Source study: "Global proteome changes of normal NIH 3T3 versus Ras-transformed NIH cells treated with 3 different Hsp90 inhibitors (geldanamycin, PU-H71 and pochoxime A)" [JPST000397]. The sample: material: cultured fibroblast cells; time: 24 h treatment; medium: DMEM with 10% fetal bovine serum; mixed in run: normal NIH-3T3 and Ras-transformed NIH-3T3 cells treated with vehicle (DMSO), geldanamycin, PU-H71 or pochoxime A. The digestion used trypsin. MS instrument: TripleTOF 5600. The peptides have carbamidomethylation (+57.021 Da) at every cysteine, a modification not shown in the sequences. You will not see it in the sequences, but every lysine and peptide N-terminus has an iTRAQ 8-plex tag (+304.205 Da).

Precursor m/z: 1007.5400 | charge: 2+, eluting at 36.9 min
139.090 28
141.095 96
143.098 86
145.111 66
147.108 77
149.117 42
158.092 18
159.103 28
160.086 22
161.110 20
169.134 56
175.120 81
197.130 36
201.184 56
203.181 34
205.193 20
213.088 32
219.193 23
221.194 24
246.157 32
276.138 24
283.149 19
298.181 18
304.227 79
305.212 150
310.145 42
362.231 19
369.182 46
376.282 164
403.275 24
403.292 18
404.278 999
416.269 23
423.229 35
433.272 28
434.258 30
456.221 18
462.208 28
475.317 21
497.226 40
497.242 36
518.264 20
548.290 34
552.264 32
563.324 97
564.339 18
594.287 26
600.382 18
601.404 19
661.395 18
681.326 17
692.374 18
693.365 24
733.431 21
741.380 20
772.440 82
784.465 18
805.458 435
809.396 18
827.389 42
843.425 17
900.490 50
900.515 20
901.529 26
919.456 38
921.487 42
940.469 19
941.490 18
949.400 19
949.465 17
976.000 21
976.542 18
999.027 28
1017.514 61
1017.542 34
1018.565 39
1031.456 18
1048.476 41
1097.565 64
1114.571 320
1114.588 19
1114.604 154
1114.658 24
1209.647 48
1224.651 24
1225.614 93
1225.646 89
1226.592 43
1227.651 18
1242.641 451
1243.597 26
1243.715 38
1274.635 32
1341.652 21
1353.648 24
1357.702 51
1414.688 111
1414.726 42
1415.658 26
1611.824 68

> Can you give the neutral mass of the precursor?
2013.065 Da, found by subtracting 1.00728 from the m/z and multiplying the difference by 2.

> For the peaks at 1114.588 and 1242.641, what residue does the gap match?
A residue mass of 128.059, that of glutamine (Q), matches the observed gap of 128.053.

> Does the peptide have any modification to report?
No, nothing to report.

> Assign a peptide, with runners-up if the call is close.
VPVGDQPPDIEFQIR
Estimated probability: 0.99
Other contenders: n/a

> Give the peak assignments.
[(158.09, "y1-NH3"), (169.13, "int. PV-CO"), (175.12, "y1"), (197.13, "int. PV"), (213.09, "int. PD"), (305.21, "tag ion"), (376.28, "a1"), (404.28, "b1"), (416.27, "y3"), (518.26, "int. IEFQ"), (552.26, "int. PPDIE"), (563.32, "y4"), (594.29, "int. PVGDQP"), (692.37, "y5"), (772.44, "b5"), (805.46, "y6"), (900.52, "b6"), (999.03, "precursor-NH3++"), (1017.54, "y8"), (1097.57, "y9-NH3"), (1114.59, "y9"), (1209.65, "b9"), (1224.65, "y10-H2O"), (1225.61, "y10-NH3"), (1242.64, "y10"), (1414.69, "y12")]

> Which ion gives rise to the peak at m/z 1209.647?
The signal at m/z 1209.647 corresponds to b9, namely the first 9 residues (VPVGDQPPD), charge 1+.

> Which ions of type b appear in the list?
b1, b5, b6 and b9.